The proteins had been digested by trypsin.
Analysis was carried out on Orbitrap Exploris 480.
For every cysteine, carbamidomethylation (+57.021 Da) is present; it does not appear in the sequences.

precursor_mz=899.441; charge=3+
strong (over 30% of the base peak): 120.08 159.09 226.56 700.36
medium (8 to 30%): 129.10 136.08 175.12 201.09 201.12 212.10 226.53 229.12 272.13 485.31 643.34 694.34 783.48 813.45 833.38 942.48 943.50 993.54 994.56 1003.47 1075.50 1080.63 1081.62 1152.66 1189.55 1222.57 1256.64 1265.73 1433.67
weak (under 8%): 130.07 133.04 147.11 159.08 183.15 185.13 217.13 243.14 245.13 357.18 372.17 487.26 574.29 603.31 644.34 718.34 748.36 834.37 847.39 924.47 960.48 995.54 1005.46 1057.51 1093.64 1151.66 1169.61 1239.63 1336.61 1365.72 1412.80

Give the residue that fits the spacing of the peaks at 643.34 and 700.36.
The gap is 57.02, which matches glycine (G), residue mass 57.02.

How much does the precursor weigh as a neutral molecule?
M = (m/z − 1.00728) × 3 = 2695.301 Da.

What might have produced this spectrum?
{"SPLFESEGIDFFASNIELGPNGVEK": "confident, 98%"}

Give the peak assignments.
m/z 120.08: imm. F
m/z 129.10: y1-H2O
m/z 130.07: y2-NH3++
m/z 147.11: y1
m/z 357.18: NIE internal
m/z 487.26: PLFE internal
m/z 574.29: b5
m/z 643.34: y6
m/z 700.36: y7
m/z 813.45: y8
m/z 847.39: b8
m/z 924.47: y9-H2O
m/z 942.48: y9
m/z 960.48: b9
m/z 1075.50: b10
m/z 1169.61: y11
m/z 1222.57: b11
m/z 1239.63: y12-NH3
m/z 1256.64: y12

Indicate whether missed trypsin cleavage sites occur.
None were missed.

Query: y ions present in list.
y1, y6, y7, y8, y9, y11 and y12.

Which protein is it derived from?
malate dehydrogenase (FOMPIDRAFT_1152597, S8DUW8, Fomitopsis schrenkii), residues 278 to 302.

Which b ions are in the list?
b5, b8, b9, b10 and b11.